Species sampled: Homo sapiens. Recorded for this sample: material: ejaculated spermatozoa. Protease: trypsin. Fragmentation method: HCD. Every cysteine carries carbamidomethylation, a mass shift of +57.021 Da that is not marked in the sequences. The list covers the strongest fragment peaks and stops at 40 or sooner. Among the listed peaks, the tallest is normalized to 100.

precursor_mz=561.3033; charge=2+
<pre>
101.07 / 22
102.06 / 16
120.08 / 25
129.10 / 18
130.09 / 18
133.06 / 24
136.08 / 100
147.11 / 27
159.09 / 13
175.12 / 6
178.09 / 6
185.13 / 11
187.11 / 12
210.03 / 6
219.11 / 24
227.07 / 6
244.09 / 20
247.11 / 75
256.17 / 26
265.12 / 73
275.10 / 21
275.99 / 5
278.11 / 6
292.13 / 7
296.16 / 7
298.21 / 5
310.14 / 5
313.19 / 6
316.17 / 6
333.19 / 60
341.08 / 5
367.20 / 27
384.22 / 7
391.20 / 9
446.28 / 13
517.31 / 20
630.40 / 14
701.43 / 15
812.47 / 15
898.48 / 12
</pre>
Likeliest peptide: (ac)-SYQALALWK, 99%
Formula: C54H80N12O14
Intensity explained: 65%
Protein: Nuclear pore complex protein Nup155 (NUP155, O75694)
Residues: 788-796
Observed mass: 1120.592 Da
Fragment annotation: 136.08 immonium Y; 265.12 a2; 333.19 y2; 147.11 y1; 256.17 internal ALA; 101.07 immonium Q; 275.10 b2-18; 517.31 y4; 129.10 y1-18; 130.09 y1-17; 102.06 a1; 812.47 y7-17; 701.43 y6; 630.40 y5; 446.28 y3; 159.09 immonium W; 185.13 internal AL; 292.13 internal YQ; 384.22 internal QALA; 316.17 y2-17; 313.19 internal QAL; 298.21 internal LAL